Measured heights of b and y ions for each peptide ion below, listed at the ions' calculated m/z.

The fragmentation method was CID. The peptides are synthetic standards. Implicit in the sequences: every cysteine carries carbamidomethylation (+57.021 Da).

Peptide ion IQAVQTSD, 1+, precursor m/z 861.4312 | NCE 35
242.150;2 b2
313.187;25 b3
322.124;5 y3
412.255;47 b4
450.183;82 y4
540.314;100 b5
549.251;36 y5
620.289;49 y6
641.362;92 b6
728.394;90 b7
748.347;5 y7

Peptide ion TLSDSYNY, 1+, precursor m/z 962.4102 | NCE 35
296.124;11 y2
302.171;1 b3
417.198;15 b4
459.187;14 y3
504.230;24 b5
546.219;16 y4
661.246;11 y5
667.293;76 b6
748.278;90 y6
781.336;100 b7
861.362;4 y7

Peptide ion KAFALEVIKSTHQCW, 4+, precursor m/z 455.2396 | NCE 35
205.097;15 y1
266.168;9 b5++
330.689;15 b6++
347.208;2 b3
380.224;4 b7++
386.862;22 y9+++
418.245;61 b4
429.877;7 y10+++
442.591;26 b12+++
467.571;9 y11+++
473.714;4 y7++
485.277;7 b13+++
491.250;2 y12+++
530.256;37 y8++
531.329;46 b5
538.620;100 b14+++
540.273;4 y13+++
544.329;7 b10++
563.952;26 y14+++
579.790;70 y9++
594.853;7 b11++
644.311;63 y10++
660.372;17 b6
727.412;2 b13++
736.372;4 y12++
759.440;2 b7

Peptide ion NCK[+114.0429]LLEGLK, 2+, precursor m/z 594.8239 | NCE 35
260.197;3 y2
275.081;9 b2
317.218;27 y3
372.197;2 b5++
446.261;32 y4
457.787;4 y7++
465.229;1 b7++
517.219;13 b3
521.771;2 b8++
537.802;100 y8++
559.345;33 y5
630.303;9 b4
672.429;43 y6
743.387;12 b5
872.429;15 b6
914.567;32 y7
929.451;3 b7
1042.535;22 b8

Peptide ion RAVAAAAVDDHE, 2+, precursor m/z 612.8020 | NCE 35
228.146;2 b2
270.666;2 b6++
285.119;26 y2
306.185;2 b7++
327.214;3 b3
343.143;1 y6++
355.719;12 b8++
398.251;4 b4
400.146;28 y3
413.233;3 b9++
469.288;10 b5
470.746;9 b10++
499.233;1 y10++
515.173;21 y4
534.751;4 y11++
539.275;88 b11++
540.325;24 b6
685.279;9 y6
710.431;30 b8
756.316;7 y7
825.458;94 b9
827.353;5 y8
898.390;5 y9
940.485;100 b10
997.458;2 y10
1068.496;5 y11
1077.544;1 b11

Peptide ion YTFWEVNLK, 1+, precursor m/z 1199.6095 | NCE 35
374.240;26 y3
412.187;3 b3
473.308;54 y4
598.266;9 b4
602.351;36 y5
727.309;36 b5
788.430;46 y6
826.377;37 b6
935.499;44 y7
940.420;35 b7
1036.546;44 y8
1053.504;100 b8